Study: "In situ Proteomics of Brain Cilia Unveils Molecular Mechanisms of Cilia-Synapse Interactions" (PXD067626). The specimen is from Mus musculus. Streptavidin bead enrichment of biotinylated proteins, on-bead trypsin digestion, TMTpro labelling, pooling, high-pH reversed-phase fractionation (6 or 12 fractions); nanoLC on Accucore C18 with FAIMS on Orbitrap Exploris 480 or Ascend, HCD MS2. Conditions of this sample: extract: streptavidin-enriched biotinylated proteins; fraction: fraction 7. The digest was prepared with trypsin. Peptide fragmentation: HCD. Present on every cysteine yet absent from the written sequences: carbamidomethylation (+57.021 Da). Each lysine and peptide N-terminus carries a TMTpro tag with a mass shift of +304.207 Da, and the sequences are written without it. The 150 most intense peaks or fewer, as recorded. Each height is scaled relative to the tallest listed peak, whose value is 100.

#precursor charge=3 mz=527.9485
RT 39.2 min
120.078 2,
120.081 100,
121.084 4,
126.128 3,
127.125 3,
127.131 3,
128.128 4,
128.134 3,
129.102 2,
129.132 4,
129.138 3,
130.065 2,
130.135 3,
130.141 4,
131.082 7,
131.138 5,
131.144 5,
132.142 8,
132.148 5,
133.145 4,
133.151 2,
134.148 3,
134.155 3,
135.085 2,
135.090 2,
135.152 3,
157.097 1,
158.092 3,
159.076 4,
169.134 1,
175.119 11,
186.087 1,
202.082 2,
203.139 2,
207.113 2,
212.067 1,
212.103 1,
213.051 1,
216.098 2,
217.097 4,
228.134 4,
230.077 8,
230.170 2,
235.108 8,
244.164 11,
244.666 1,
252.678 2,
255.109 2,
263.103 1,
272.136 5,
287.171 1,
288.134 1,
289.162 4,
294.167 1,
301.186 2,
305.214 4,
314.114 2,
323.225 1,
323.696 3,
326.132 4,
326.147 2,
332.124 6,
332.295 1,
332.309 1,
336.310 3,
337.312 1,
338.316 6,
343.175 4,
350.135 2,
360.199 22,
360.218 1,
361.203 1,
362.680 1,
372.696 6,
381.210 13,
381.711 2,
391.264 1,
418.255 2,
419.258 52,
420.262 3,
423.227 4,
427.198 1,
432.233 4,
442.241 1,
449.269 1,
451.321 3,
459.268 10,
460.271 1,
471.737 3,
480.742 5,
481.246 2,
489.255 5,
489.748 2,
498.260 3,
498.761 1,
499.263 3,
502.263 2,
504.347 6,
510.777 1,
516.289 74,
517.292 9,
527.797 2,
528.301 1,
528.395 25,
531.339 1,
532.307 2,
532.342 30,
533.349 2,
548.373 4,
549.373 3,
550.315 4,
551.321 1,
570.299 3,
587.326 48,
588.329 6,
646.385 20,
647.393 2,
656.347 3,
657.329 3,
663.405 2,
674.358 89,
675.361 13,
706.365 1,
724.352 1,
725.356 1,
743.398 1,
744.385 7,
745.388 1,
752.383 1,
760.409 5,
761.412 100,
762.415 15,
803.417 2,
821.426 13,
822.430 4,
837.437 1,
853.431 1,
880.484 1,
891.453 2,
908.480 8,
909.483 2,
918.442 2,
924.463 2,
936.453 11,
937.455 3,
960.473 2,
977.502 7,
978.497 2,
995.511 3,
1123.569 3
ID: NINDFSAGVANR
Probability correct: 0.99
Modifications: only the fixed ones; Theoretical neutral mass: 1580.8232 Da; Explained intensity: 83%; Bond coverage: 11 of 11; From protein: Glutamine synthetase (Glul, P15105); Protein positions: 308-319; Neutral mass: 1580.824 Da; Peptide ends: one end was not made by the enzyme
Annotation:
m/z 120.081: imm F
m/z 121.084: imm F iso1
m/z 126.128: tag reporter
m/z 127.125: tag reporter
m/z 127.131: tag reporter
m/z 128.128: tag reporter
m/z 128.134: tag reporter
m/z 129.102: internal GV-CO
m/z 129.132: tag reporter
m/z 129.138: tag reporter
m/z 130.135: tag reporter
m/z 130.141: tag reporter
m/z 131.082: internal SA-CO
m/z 131.138: tag reporter
m/z 131.144: tag reporter
m/z 132.142: tag reporter
m/z 132.148: tag reporter
m/z 133.145: tag reporter
m/z 133.151: tag reporter
m/z 134.148: tag reporter
m/z 134.155: tag reporter
m/z 135.152: tag reporter
m/z 157.097: internal GV
m/z 158.092: y1-NH3
m/z 159.076: internal SA
m/z 175.119: y1
m/z 186.087: internal AN
m/z 202.082: internal ND-CO
m/z 207.113: internal FS-CO
m/z 216.098: internal SAG
m/z 217.097: internal FS-H2O
m/z 228.134: internal IN
m/z 230.077: internal ND
m/z 235.108: internal FS
m/z 263.103: internal DF
m/z 272.136: y2-NH3
m/z 289.162: y2
m/z 294.167: y6^2
m/z 305.214: intact tag
m/z 332.124: internal DFS-H2O
m/z 343.175: y3-NH3
m/z 350.135: internal DFS
m/z 360.199: y3
m/z 361.203: y3 iso1
m/z 391.264: a1
m/z 419.258: b1
m/z 420.262: b1 iso1
m/z 442.241: y4-NH3
m/z 459.268: y4
m/z 460.271: y4 iso1
m/z 499.263: y5-NH3
m/z 504.347: a2
m/z 516.289: y5
m/z 517.292: y5 iso1
m/z 532.342: b2
m/z 533.349: b2 iso1
m/z 570.299: y6-NH3
m/z 587.326: y6
m/z 588.329: y6 iso1
m/z 646.385: b3
m/z 647.393: b3 iso1
m/z 656.347: y7-H2O
m/z 657.329: y7-NH3
m/z 674.358: y7
m/z 675.361: y7 iso1
m/z 743.398: b4-H2O
m/z 744.385: b4-NH3
m/z 745.388: b4-NH3 iso1
m/z 761.412: b4
m/z 762.415: b4 iso1
m/z 803.417: y8-H2O
m/z 821.426: y8
m/z 822.430: y8 iso1
m/z 880.484: a5
m/z 891.453: b5-NH3
m/z 908.480: b5
m/z 909.483: b5 iso1
m/z 918.442: y9-H2O
m/z 936.453: y9
m/z 937.455: y9 iso1
m/z 977.502: b6-H2O
m/z 978.497: b6-H2O iso1
m/z 995.511: b6
m/z 1123.569: b8